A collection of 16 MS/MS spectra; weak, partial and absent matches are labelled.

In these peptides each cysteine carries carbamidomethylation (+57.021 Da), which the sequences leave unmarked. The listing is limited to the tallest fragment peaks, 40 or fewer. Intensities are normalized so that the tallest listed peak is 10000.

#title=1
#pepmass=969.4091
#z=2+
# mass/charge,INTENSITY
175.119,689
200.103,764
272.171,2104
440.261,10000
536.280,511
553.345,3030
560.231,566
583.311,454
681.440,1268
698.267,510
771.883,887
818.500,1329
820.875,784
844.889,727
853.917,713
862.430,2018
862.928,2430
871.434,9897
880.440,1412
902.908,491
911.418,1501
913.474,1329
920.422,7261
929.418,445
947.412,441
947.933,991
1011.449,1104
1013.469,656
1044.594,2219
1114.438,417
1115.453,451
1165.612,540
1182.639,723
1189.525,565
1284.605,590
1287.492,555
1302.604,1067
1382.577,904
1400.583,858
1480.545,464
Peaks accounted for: {"175.119": "y1", "272.171": "y2", "440.261": "y4", "553.345": "y5", "681.440": "y6", "818.500": "y7", "1044.594": "y9", "200.103": "b2", "560.231": "b6", "820.875": "y15-H3PO4^2", "1287.492": "b12-H3PO4", "1400.583": "b13-H3PO4", "1480.545": "b13-H2O", "920.422": "parent-H3PO4^2"}
What it could be:
#1 AQSGTDS[Phospho]S[Phospho]PEHKIPAPR | about even
#2 AQS[Phospho]GTDSS[Phospho]PEHKIPAPR | less likely
#3 AQSGT[Phospho]DSS[Phospho]PEHKIPAPR | less likely
#4 AQS[Phospho]GTDS[Phospho]SPEHKIPAPR | less likely
From protein: Serine/arginine repetitive matrix protein 2 (Srrm2, Q8BTI8) | Neutral mass: 1936.804 Da

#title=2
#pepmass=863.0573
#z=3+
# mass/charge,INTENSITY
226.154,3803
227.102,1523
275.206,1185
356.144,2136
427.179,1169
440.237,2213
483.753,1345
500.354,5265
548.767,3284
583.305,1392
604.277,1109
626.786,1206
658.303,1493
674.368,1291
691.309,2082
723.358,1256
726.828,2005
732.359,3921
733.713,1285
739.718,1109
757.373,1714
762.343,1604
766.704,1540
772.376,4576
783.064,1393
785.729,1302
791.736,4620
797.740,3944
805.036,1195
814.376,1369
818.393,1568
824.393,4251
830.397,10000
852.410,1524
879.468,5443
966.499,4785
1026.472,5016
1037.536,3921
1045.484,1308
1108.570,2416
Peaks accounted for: {"275.206": "y2", "500.354": "y4", "879.468": "y7", "440.237": "y7^2", "966.499": "y8", "483.753": "y8^2", "1037.536": "y9", "1108.570": "y10", "732.359": "y13^2", "805.036": "y21^3", "658.303": "b6", "757.373": "b7", "723.358": "y13-H2O^2", "1045.484": "y19-H3PO4^2", "1026.472": "b10-H3PO4", "626.786": "b12-H3PO4^2", "691.309": "b13-H3PO4^2", "726.828": "b14-H3PO4^2", "762.343": "b15-H3PO4^2", "830.397": "parent-H3PO4^3", "226.154": "internal PK", "227.102": "internal EP", "356.144": "internal EPE", "427.179": "internal PEEA", "583.305": "internal PKEEV"}
What it could be:
#1 SSPKEEVAS[Phospho]EPEEAASPTT[Phospho]PKKK | highly likely
#2 SSPKEEVAS[Phospho]EPEEAASPT[Phospho]TPKKK | less likely
From protein: Nucleolar protein 56 (Nop56, Q9D6Z1) | Neutral mass: 2586.150 Da

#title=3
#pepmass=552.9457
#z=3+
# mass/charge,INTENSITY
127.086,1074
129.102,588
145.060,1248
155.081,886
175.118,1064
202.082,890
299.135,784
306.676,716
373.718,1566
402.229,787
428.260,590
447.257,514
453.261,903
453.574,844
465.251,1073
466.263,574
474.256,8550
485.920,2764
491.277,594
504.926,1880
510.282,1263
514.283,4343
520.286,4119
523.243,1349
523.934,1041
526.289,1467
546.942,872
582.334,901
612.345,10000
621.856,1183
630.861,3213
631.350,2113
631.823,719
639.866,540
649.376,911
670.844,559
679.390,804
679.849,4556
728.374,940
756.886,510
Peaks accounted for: no ion series assigned
What it could be: no peptide assigned
Neutral mass: 1655.815 Da

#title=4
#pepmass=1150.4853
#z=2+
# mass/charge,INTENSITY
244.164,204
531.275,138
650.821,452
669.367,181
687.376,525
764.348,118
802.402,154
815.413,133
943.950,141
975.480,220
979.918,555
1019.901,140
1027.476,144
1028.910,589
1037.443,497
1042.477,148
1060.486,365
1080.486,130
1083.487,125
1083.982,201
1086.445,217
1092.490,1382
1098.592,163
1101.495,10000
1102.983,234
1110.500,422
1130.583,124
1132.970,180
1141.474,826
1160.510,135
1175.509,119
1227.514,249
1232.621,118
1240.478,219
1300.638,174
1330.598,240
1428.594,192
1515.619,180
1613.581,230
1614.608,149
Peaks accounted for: no ion series assigned
What it could be: no peptide assigned
Neutral mass: 2298.956 Da

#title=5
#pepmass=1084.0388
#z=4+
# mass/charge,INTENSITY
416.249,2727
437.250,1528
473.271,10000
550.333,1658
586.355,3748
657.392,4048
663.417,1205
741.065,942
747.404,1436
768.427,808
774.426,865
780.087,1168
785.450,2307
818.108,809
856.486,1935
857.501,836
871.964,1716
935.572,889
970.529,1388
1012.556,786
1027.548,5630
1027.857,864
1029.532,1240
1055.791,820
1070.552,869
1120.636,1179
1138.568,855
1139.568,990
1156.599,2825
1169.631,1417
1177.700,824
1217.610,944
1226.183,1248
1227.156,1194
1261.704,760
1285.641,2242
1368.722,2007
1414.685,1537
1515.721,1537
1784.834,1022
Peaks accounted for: {"416.249": "y4", "473.271": "y5", "586.355": "y6", "657.392": "y7", "785.450": "y8", "856.486": "y9", "970.529": "y10", "1027.548": "y11", "1156.599": "y12", "1285.641": "y13", "1414.685": "y14", "1515.721": "y15", "437.250": "b4", "550.333": "b5", "663.417": "b6", "935.572": "b9", "871.964": "b16^2", "1012.556": "b19^2", "1169.631": "b22^2", "780.087": "b22^3", "1226.183": "b23^2", "1261.704": "b24^2", "768.427": "y8-NH3", "1139.568": "y12-NH3", "1784.834": "y18-H3PO4", "1120.636": "b22-H3PO4^2", "857.501": "y9 M+1"}
What it could be:
#1 TVVHLLSGKS[Phospho]PKKSAEPLANTVLAS[Phospho]ETEEEGNAQALGPTAK | more likely than not
#2 TVVHLLSGKSPKKS[Phospho]AEPLANTVLAS[Phospho]ETEEEGNAQALGPTAK | less likely
From protein: Treacle protein (Tcof1, O08784) | Neutral mass: 4332.126 Da

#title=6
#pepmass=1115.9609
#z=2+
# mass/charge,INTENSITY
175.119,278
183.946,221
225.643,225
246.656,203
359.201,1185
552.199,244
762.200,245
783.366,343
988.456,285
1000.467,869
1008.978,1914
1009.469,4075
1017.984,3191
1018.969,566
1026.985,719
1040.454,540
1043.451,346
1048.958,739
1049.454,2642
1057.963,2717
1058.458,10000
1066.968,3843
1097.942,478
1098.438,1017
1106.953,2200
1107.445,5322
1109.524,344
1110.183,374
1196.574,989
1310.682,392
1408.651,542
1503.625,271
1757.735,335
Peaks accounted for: no ion series assigned
What it could be: not identified
Neutral mass: 2229.907 Da

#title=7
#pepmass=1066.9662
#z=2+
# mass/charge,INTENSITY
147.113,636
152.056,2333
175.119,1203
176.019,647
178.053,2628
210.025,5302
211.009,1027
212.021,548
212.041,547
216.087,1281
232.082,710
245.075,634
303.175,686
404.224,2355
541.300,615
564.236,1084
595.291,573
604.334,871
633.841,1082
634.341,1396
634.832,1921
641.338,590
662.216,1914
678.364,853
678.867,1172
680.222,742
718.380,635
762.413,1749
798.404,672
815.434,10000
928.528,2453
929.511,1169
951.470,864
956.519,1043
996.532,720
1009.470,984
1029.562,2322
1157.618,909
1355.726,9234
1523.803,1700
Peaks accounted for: {"175.119": "y1", "303.175": "y2", "404.224": "y3", "604.334": "y5", "718.380": "y6", "815.434": "y7", "928.528": "y8", "1029.562": "y9", "1157.618": "y10", "1355.726": "y12", "678.364": "y12^2", "1523.803": "y14", "762.413": "y14^2", "798.404": "y7-NH3", "680.222": "b7-H3PO4", "541.300": "internal PTQTL", "678.867": "y12^2 M+1"}
What it could be:
#1 STS[Phospho]SS[Phospho]PAPTQTLPNSITQR | less likely
#2 S[Phospho]TSSS[Phospho]PAPTQTLPNSITQR | less likely
#3 STSS[Phospho]S[Phospho]PAPTQTLPNSITQR | less likely
#4 ST[Phospho]SSS[Phospho]PAPTQTLPNSITQR | less likely
Neutral mass: 2131.918 Da

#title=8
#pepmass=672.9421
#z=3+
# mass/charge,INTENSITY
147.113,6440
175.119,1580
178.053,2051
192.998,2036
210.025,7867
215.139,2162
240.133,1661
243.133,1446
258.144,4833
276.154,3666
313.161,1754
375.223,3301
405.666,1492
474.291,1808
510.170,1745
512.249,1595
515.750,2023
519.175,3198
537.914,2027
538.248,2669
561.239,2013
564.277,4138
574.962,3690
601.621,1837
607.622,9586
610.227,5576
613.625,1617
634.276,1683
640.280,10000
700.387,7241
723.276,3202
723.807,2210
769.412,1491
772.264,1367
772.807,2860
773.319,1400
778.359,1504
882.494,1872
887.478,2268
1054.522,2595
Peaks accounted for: {"147.113": "y1", "276.154": "y2", "375.223": "y3", "474.291": "y4", "700.387": "y6", "519.175": "b8^2", "772.264": "b12^2", "258.144": "y2-H2O", "769.412": "y7-H3PO4", "882.494": "y8-H3PO4", "313.161": "b3-H3PO4", "405.666": "b7-H3PO4^2", "510.170": "b8-H2O^2", "610.227": "b10-H3PO4^2", "772.807": "b13-H3PO4^2", "640.280": "parent-H3PO4^3", "215.139": "internal EL-CO", "243.133": "internal EL", "773.319": "b13-H3PO4^2 M+1"}
What it could be:
#1 SS[Phospho]RRSSS[Phospho]ELS[Phospho]PEVVEK | less likely
#2 S[Phospho]SRRSSS[Phospho]ELS[Phospho]PEVVEK | less likely
#3 SSRRS[Phospho]SS[Phospho]ELS[Phospho]PEVVEK | less likely
#4 SSRRSS[Phospho]S[Phospho]ELS[Phospho]PEVVEK | less likely
Neutral mass: 2015.804 Da

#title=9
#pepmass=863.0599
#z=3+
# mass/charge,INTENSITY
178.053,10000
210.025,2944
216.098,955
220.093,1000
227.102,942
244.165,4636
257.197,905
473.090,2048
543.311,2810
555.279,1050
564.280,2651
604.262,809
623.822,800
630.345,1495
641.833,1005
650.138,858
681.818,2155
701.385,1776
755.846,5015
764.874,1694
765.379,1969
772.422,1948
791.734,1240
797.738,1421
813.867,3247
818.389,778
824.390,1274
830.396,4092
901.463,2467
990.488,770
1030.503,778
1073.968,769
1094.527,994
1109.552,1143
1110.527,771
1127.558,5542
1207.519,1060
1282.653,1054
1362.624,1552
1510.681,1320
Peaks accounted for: no ion series assigned
What it could be: no peptide assigned
Neutral mass: 2586.158 Da

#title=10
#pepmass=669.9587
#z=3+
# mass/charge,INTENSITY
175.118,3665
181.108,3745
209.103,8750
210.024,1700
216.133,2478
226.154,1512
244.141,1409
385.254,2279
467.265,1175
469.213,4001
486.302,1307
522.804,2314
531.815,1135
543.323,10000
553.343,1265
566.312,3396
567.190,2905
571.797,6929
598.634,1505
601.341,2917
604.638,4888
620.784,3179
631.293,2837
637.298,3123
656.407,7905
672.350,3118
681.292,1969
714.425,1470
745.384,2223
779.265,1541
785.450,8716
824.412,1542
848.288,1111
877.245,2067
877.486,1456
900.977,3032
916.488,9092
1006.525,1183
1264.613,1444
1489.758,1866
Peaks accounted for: {"175.118": "y1", "385.254": "y3", "486.302": "y4", "543.323": "y5", "656.407": "y6", "785.450": "y7", "916.488": "y8", "566.312": "y10^2", "672.350": "y12^2", "244.141": "b2", "877.245": "b7", "567.190": "b5-H3PO4", "779.265": "b7-H3PO4", "637.298": "parent-H3PO4^3", "216.133": "internal SK"}
What it could be:
#1 SRS[Phospho]SS[Phospho]PDSKMELGTPLR | about even
#2 SRSS[Phospho]S[Phospho]PDSKMELGTPLR | less likely
#3 SRS[Phospho]S[Phospho]SPDSKMELGTPLR | less likely
#4 S[Phospho]RSSS[Phospho]PDSKMELGTPLR | less likely
From protein: Serine/arginine repetitive matrix protein 2 (Srrm2, Q8BTI8) | Neutral mass: 2006.854 Da

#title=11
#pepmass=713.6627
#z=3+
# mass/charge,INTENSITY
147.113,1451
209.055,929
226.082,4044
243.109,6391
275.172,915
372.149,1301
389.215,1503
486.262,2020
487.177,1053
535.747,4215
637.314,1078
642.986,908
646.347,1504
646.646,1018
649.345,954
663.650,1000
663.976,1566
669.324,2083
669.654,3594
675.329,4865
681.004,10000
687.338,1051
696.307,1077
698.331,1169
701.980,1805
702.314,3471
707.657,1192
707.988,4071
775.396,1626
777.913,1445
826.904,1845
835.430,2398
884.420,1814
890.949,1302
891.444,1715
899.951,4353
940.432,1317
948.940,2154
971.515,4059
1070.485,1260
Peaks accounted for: {"147.113": "y1", "275.172": "y2", "389.215": "y3", "646.347": "y5", "775.396": "y6", "971.515": "y8", "486.262": "y8^2", "698.331": "y11^2", "826.904": "y13^2", "884.420": "y14^2", "948.940": "y15^2", "243.109": "b2", "372.149": "b3", "487.177": "b4", "649.345": "y11-H3PO4^2", "777.913": "y13-H3PO4^2", "835.430": "y14-H3PO4^2", "899.951": "y15-H3PO4^2", "940.432": "y15-NH3^2", "226.082": "b2-NH3", "1070.485": "b9-H3PO4", "535.747": "b9-H3PO4^2", "681.004": "parent-H3PO4^3", "707.657": "parent-H2O^3", "707.988": "parent-NH3^3"}
What it could be:
#1 NQEDEKTRS[Phospho]PVEKENQK | almost certain
From protein: Peptidyl-prolyl cis-trans isomerase G (Ppig, A2AR02) | Neutral mass: 2137.966 Da

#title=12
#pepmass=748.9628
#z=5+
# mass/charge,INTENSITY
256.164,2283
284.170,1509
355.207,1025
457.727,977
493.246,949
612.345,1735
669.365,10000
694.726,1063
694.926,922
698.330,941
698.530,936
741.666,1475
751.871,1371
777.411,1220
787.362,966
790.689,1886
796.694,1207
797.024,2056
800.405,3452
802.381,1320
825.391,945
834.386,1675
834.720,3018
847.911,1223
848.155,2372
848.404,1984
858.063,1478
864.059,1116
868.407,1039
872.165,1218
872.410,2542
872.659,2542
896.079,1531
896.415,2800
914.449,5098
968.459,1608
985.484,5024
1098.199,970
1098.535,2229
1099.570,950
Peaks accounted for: no ion series assigned
What it could be: not identified
Neutral mass: 3739.778 Da

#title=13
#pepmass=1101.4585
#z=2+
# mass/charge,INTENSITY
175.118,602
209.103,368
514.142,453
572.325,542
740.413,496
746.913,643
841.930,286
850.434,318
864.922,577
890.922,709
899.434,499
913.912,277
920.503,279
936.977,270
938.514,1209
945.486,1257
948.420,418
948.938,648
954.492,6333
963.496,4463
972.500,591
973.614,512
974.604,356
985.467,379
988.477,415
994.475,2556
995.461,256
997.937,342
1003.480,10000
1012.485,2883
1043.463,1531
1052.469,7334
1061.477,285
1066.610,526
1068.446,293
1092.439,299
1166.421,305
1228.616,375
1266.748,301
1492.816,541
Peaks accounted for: {"175.118": "y1", "572.325": "y5", "740.413": "y7", "938.514": "y9", "1066.610": "y10", "1492.816": "y14", "746.913": "y14^2", "913.912": "y16^2", "209.103": "b2", "920.503": "y9-H2O", "864.922": "y16-H3PO4^2", "948.420": "y17-H3PO4^2", "1166.421": "b10-H3PO4", "1052.469": "parent-H3PO4^2", "948.938": "y17-H3PO4^2 M+1"}
What it could be:
#1 HAS[Phospho]S[Phospho]S[Phospho]PESLKPTPAPGSRR | highly likely
From protein: Serine/arginine repetitive matrix protein 2 (Srrm2, Q8BTI8) | Neutral mass: 2200.902 Da

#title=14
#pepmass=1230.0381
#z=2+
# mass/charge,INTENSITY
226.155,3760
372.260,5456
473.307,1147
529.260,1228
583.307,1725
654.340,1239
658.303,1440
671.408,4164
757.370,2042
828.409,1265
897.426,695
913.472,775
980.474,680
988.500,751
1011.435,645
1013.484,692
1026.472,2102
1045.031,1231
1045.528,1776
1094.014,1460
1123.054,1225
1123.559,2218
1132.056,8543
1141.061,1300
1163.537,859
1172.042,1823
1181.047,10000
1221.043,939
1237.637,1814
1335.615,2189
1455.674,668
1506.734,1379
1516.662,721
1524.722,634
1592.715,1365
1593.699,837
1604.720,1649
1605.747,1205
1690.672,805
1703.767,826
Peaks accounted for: {"372.260": "y3", "473.307": "y4", "671.408": "y6", "980.474": "y9", "1335.615": "y12", "529.260": "b5", "658.303": "b6", "757.370": "b7", "828.409": "b8", "1237.637": "y12-H3PO4", "1604.720": "y15-H3PO4", "1094.014": "y20-H3PO4^2", "897.426": "b9-H3PO4", "1026.472": "b10-H3PO4", "1690.672": "b16-H3PO4", "1181.047": "parent-H3PO4^2", "226.155": "internal PK", "583.307": "internal PKEEV", "654.340": "internal PKEEVA", "1605.747": "y15-H3PO4 M+1"}
What it could be:
#1 SSPKEEVAS[Phospho]EPEEAAS[Phospho]PTTPKK | almost certain
From protein: Nucleolar protein 56 (Nop56, Q9D6Z1) | Neutral mass: 2458.062 Da

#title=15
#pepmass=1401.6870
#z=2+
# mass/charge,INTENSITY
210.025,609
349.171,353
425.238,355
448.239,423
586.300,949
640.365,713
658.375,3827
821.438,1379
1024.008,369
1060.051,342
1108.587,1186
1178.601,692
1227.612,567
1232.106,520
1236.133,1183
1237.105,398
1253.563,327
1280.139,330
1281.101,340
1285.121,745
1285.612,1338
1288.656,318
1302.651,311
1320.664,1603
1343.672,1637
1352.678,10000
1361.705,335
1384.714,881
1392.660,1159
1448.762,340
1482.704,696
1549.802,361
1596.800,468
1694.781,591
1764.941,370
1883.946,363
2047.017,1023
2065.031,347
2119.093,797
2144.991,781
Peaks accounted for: {"349.171": "y3", "448.239": "y4", "658.375": "y6", "821.438": "y7", "1108.587": "y10", "1320.664": "y12", "1448.762": "y13", "1549.802": "y14", "1764.941": "y16", "2119.093": "y19", "1060.051": "y19^2", "1281.101": "y23^2", "1253.563": "b11", "1482.704": "b13", "1694.781": "b15", "2144.991": "b19", "1227.612": "b22^2", "1285.121": "b23^2", "640.365": "y6-H2O", "1302.651": "y12-H2O", "1232.106": "y23-H3PO4^2", "586.300": "b6-H3PO4", "1384.714": "b13-H3PO4", "1596.800": "b15-H3PO4", "1883.946": "b18-H3PO4", "2047.017": "b19-H3PO4", "1024.008": "b19-H3PO4^2", "1178.601": "b22-H3PO4^2", "1236.133": "b23-H3PO4^2", "1352.678": "parent-H3PO4^2", "1392.660": "parent-H2O^2", "425.238": "internal PLVD", "1285.612": "b23^2 M+1"}
What it could be:
#1 LKSGMS[Phospho]PEQSKTKPDSSIYPLVDSK | more likely than not
#2 LKS[Phospho]GMSPEQSKTKPDSSIYPLVDSK | less likely
From protein: Serine/arginine repetitive matrix protein 2 (Srrm2, Q8BTI8) | Neutral mass: 2801.359 Da

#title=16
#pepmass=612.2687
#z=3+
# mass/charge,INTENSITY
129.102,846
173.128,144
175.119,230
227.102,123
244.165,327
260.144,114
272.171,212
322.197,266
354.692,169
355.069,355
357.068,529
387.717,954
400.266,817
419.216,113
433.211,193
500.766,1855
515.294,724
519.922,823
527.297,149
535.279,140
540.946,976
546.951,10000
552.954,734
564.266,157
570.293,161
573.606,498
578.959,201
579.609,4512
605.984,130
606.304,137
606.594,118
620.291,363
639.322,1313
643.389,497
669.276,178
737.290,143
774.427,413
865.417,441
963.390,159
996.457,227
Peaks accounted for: {"175.119": "y1", "272.171": "y2", "400.266": "y3", "515.294": "y4", "643.389": "y5", "322.197": "y5^2", "774.427": "y6", "387.717": "y6^2", "500.766": "y8^2", "535.279": "y9-H3PO4^2", "737.290": "b7-H3PO4", "963.390": "b9-H3PO4", "669.276": "b12-H3PO4^2", "173.128": "a2", "579.609": "parent-H3PO4^3", "606.594": "parent-NH3^3"}
What it could be:
#1 LSRSGS[Phospho]S[Phospho]PEMKDKPR | less likely
#2 LS[Phospho]RSGSS[Phospho]PEMKDKPR | less likely
#3 LSRS[Phospho]GSS[Phospho]PEMKDKPR | less likely
From protein: Serine/arginine repetitive matrix protein 2 (Srrm2, Q8BTI8) | Neutral mass: 1833.784 Da

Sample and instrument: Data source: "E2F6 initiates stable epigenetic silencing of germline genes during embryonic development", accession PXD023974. Sample origin: Mus musculus. Anti-HA microbead immunoprecipitation from 1 mg nuclear extract, SDS elution, methanol/ammonium acetate precipitation, trypsin digestion; nanoLC-MS/MS on EASY-nLC 1000 with Q Exactive Plus, 160 min gradient; Mascot/Proline identification, spectral count quantification. Run on Q Exactive Plus.